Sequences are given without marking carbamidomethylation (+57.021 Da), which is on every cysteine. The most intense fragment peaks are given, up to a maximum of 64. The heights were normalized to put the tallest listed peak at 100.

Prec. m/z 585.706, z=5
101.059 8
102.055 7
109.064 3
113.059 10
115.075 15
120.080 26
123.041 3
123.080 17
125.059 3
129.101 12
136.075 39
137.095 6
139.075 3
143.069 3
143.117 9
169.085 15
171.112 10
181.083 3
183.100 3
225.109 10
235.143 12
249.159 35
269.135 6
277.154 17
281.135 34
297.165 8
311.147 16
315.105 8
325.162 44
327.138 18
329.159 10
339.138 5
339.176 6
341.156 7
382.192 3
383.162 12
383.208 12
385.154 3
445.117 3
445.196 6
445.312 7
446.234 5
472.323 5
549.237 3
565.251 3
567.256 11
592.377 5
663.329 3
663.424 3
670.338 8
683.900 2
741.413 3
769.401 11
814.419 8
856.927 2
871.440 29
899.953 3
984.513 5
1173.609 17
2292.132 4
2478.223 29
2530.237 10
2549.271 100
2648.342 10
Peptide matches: {"IYVASVHQDLSDDDIKSVFEAFGKIK": "90%"}
Modified residues: none | Formula: C133H206N32O42 | Bond coverage: 10 of 25 | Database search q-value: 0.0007 | Measured neutral mass: 2923.494 Da
Annotation: imm. E at 102.055, imm. F at 120.080, y1-H2O at 129.101, imm. Y at 136.075, a2 at 249.159, b2 at 277.154, y4 at 445.312, y5 at 592.377, y6 at 663.424, y12(2+) at 683.900, y13(2+) at 741.413, y16(2+) at 899.953, y20 at 2292.132, y22 at 2478.223, y23 at 2549.271, y24 at 2648.342

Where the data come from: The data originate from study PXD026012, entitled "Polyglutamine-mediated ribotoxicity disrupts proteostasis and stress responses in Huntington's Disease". The study's record names Homo sapiens and Mus musculus. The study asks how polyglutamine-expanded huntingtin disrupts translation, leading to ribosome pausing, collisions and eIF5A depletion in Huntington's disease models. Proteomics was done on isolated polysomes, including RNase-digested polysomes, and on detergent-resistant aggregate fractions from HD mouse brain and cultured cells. Polysome or detergent-resistant aggregate proteins precipitated with methanol-chloroform, reduced, alkylated and trypsin digested in urea. Peptides were separated by nanoLC on a C18 EASY-Spray column and analysed by data-dependent MS/MS on a Q Exactive Plus or Orbitrap Elite. Peptides were generated by digestion with trypsin. Charge deconvolution was applied to those fragments whose charge was readable.